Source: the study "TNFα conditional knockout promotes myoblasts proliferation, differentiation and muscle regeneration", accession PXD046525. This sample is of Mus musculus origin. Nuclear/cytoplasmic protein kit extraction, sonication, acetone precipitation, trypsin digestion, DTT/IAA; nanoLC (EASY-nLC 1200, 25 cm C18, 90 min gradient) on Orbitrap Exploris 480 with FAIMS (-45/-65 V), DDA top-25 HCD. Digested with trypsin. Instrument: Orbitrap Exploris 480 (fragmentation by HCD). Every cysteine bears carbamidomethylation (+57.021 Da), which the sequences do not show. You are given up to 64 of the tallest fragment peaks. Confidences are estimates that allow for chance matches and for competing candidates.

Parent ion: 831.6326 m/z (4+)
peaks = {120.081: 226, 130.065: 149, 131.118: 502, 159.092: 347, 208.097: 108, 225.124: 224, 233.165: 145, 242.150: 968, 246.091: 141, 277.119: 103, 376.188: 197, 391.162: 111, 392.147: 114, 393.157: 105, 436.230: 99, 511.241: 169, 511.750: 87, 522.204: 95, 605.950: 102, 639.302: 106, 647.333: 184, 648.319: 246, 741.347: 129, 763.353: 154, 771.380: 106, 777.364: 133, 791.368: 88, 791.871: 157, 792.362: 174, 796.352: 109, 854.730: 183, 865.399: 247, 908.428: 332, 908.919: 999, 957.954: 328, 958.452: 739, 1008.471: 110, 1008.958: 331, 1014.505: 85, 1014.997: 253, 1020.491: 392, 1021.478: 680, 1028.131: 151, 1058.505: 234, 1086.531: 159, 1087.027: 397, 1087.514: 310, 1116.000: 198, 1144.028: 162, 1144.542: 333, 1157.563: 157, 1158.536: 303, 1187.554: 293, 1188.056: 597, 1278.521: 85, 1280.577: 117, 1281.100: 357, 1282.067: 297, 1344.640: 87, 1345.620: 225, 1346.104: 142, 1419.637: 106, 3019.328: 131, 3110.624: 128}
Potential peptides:
  LQMNFEWSDGSLVSFTHWHPFEPN[Deamidated]NFR	0.90
Chemical formula: C154H207N39O43S; Monoisotopic mass: 3322.4931 Da; Matched intensity: 61%; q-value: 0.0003; Protein: C-type mannose receptor 2 (Mrc2, Q64449); Residues: 448-474; Protein's organism: Mus musculus; Order taken from the database: L1-Q2, M3-F5, P20-F21, P23-N24, N25-R27
Peak labels:
120.081  immonium F
159.092  immonium W
225.124  b2-NH3+
242.150  b2+
246.091  MN internal
277.119  FE internal
391.162  NFE internal
436.230  y3+
511.241  y8++
522.204  MNFE internal
639.302  y15+++
648.319  y5+
741.347  y11++
763.353  b6+
777.364  y6+
791.871  y12++
792.362  y20+++
865.399  y13++
908.919  y14++
958.452  y15++
1014.997  y16++
1021.478  y8+
1028.131  y25+++
1058.505  y17++
1087.027  y18++
1144.542  y19++
1158.536  y9+
1188.056  y20++
1278.521  b11-NH3+
1281.100  y21++
1344.640  y10+
1345.620  y22++